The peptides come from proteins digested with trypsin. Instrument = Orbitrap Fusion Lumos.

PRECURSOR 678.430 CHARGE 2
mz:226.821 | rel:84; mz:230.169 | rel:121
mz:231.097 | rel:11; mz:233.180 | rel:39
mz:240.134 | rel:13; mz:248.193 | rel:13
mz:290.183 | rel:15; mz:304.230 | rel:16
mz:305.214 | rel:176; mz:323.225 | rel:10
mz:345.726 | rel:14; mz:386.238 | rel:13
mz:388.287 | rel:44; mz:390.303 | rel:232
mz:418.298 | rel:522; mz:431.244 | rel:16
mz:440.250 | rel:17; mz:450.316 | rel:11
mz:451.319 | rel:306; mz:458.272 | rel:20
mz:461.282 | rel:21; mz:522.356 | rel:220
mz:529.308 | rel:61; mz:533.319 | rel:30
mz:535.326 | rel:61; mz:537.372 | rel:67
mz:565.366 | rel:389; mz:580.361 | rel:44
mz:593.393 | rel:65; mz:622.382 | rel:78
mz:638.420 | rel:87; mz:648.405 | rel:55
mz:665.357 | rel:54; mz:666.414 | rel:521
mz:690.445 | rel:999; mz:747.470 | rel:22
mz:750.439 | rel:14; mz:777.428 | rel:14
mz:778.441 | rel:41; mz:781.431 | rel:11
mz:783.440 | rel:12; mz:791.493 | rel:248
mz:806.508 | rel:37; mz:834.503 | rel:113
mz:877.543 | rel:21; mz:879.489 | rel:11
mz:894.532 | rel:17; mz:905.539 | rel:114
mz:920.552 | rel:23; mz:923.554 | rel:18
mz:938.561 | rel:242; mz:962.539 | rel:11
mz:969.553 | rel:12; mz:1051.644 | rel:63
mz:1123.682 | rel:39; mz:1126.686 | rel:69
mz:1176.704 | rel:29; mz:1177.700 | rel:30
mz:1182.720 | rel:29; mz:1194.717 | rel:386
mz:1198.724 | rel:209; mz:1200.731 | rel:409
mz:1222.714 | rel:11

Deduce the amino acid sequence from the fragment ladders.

Charge 2+ and m/z 678.430 put the neutral mass of the precursor at 1354.845 Da.

y ions in order from the C-terminus, measured from water plus a proton (19.018):
y1 451.319: +432.301 = K(+304.21)
y2 522.356: +71.037 = A
y3 593.393: +71.037 = A
y4 690.445: +97.052 = P
y5 791.493: +101.048 = T
y6 938.561: +147.068 = F
Step from the last y ion to MH+: 417.29 = L/I with the terminal +304.21

For the b series, read from the N-terminus and start from a proton (1.007):
b1 418.298: +417.291 = L/I with the terminal +304.21
b2 565.366: +147.068 = F
b3 666.414: +101.048 = T
b5 834.503: +168.089 = maybe A + P; order not shown
b6 905.539: +71.036 = A
Beyond the last b ion, up to the whole peptide (MH+, less water): 432.30 = K(+304.21)

The assignment is [TMTpro]-LFTPAAK[TMTpro], and calculation gives its mass as 1354.847 Da. The steps do not tell L from I, so the letters chosen there are not shown by the ladders.

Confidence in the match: 0.99
What each peak is: y1 (451.32), y2 (522.36), y3 (593.39), y4 (690.45), y4++ (345.73), y5 (791.49), y6 (938.56), b1 (418.30), b2 (565.37), b3 (666.41), b5 (834.50), b6 (905.54), y6-H2O (920.55), b3-H2O (648.41), a1 (390.30), a2 (537.37), a3 (638.42), a5 (806.51), a6 (877.54), internal-PAA (240.13), tag ion (305.21)